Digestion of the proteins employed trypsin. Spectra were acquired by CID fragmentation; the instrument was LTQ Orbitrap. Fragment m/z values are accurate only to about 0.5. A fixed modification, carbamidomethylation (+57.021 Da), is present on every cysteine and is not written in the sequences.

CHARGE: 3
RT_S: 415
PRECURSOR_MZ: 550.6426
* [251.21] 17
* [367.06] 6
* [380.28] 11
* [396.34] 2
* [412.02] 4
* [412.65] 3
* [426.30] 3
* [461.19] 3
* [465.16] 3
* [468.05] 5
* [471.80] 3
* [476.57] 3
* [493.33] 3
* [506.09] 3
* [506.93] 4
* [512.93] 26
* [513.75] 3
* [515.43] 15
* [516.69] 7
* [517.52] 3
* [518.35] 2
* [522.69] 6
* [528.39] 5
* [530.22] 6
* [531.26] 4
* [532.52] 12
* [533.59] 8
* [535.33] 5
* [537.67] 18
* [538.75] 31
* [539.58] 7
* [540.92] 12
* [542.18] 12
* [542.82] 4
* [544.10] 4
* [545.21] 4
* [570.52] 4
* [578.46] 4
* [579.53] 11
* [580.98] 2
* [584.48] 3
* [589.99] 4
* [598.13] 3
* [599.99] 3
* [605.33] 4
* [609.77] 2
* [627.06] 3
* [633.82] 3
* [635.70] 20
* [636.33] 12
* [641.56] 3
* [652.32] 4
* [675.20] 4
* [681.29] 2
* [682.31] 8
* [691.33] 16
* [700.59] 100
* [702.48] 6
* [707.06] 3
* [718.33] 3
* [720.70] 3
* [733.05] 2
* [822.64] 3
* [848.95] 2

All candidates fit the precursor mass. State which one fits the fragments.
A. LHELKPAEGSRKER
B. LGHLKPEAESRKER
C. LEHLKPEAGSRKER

Candidate A.

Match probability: 99%
Ion assignments:
515.43  y9(2+)
579.53  y10(2+)
635.70  y11(2+)
700.59  y12(2+)
512.93  y13(3+)
251.21  b2
380.28  b3
493.33  b4
718.33  b6
691.33  y12-H2O(2+)